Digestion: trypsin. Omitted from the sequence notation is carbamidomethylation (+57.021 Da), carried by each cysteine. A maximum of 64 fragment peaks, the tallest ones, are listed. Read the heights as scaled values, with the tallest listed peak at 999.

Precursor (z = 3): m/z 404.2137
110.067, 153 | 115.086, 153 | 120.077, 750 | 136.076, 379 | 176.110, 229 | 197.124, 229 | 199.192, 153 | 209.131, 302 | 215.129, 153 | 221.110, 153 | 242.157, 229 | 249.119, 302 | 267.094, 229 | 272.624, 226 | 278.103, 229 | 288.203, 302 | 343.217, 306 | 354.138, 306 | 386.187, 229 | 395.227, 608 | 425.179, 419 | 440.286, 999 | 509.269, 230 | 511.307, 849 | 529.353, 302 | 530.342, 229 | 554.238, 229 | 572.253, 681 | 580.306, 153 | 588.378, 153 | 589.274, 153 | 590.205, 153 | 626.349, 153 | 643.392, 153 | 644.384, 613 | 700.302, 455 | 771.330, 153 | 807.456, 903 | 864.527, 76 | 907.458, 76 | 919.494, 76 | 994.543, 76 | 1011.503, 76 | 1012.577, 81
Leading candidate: EHSAFQAPPVK
Confidence: weak, 55%
Lower-ranked matches: anything else [weak, 45%]
Observed mass: 1209.619 Da
Annotation: y4 440.286, y5 511.307, b3 354.138, b4 425.179, b5 572.253, b6 700.302, b7 771.330, b7 2+ 386.187, b5-H2O 554.238